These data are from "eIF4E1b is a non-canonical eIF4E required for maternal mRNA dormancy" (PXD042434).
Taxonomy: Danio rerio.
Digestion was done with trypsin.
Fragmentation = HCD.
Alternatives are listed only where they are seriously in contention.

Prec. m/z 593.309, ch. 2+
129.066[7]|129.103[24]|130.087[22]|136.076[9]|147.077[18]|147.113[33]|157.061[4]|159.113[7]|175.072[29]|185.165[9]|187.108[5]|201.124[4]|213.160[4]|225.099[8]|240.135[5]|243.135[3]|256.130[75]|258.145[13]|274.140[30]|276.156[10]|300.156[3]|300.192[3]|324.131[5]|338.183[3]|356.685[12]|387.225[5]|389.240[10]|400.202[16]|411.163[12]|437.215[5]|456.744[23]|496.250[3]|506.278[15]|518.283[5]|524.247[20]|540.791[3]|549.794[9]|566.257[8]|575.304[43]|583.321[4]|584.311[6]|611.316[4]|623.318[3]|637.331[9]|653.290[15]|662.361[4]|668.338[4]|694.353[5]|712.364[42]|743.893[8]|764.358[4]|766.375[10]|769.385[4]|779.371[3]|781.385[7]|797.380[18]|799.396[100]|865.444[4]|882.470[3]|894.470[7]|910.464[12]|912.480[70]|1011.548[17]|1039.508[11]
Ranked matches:
- SSVLSHGELEK - 0.99
Matched intensity: 88%
Bonds covered: 10 of 10
Peak labels:
147.113  y1
276.156  y2
389.240  y3
518.283  y4
575.304  y5
712.364  y6
356.685  y6 2+
799.396  y7
400.202  y7 2+
912.480  y8
456.744  y8 2+
1011.548  y9
506.278  y9 2+
549.794  y10 2+
175.072  b2
274.140  b3
387.225  b4
611.316  b6
668.338  b7
797.380  b8
910.464  b9
1039.508  b10
129.103  y1-H2O
130.087  y1-NH3
258.145  y2-H2O
694.353  y6-H2O
781.385  y7-H2O
894.470  y8-H2O
540.791  y10-H2O 2+
157.061  b2-H2O
256.130  b3-H2O
779.371  b8-H2O
147.077  a2
583.321  a6
769.385  a8
882.470  a9
584.311  p-H2O 2+
159.113  int. SV-CO
185.165  int. VL-CO
187.108  int. SV
201.124  int. LS
213.160  int. VL
225.099  int. SH
243.135  int. EL
300.156  int. GEL
300.192  int. SVL
324.131  int. HGE
338.183  int. LSH
411.163  int. SHGE
437.215  int. HGEL